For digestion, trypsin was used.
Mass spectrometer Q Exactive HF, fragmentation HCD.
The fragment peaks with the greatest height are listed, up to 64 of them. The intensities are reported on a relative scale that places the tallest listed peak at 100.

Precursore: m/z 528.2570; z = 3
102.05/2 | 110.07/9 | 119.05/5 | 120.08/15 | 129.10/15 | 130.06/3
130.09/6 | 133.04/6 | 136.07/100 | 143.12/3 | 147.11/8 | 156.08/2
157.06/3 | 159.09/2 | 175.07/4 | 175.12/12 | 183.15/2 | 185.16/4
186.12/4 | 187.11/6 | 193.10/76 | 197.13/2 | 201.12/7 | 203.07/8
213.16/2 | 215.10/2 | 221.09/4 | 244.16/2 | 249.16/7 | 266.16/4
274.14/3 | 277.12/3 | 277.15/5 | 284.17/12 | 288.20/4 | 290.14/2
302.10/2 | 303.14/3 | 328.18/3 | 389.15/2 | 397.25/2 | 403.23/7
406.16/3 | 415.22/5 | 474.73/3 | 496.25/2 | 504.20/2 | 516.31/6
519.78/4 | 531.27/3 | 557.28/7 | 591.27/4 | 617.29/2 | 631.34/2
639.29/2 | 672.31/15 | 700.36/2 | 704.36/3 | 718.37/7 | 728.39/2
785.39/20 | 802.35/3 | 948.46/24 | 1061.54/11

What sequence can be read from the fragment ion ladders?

For precursor m/z 528.2570 and charge 3+: neutral mass 1581.749 Da.

y ladder, starting at 19.018 for water plus a proton, read from the C-terminus:
y1 147.11: +128.09 = K
y2 284.17: +137.06 = H
y3 397.25: +113.08 = L/I
y4 557.28: +160.03 = C(+57.02)
y5 672.31: +115.03 = D
y6 785.39: +113.08 = L/I
y7 948.46: +163.07 = Y
y8 1061.54: +113.08 = L/I
Difference between MH+ and the last y ion: 521.22 = an unread stretch

Combined: {521.22}LYLDC(cam)LHK. These steps give only the mass of each gap. Any L could be I.

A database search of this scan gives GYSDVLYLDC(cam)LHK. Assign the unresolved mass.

GYSDV weighs 521.212, for the gap of 521.22.
Calculated mass 1581.750 Da; observed 1581.749 Da.

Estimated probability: 99%
Identified fragments:
ion	m/z
y1	147.11
y2	284.17
y3	397.25
y4	557.28
y5	672.31
y6	785.39
y7	948.46
y7++	474.73
y8	1061.54
y8++	531.27
b2	221.09
y1-H2O	129.10
y1-NH3	130.09
y2-H2O	266.16
b5-H2O	504.20
b6-H2O	617.29
a2	193.10
internal SD-CO	175.07
internal VL-CO	185.16
internal DV-CO	187.11
internal SD	203.07
internal VL	213.16
internal DV	215.10
internal LY-CO	249.16
internal LY	277.15
internal DVL	328.18
internal LDC(cam)	389.15
internal SDVL	415.22
imm. H	110.07
imm. C(cam)	133.04
imm. Y	136.07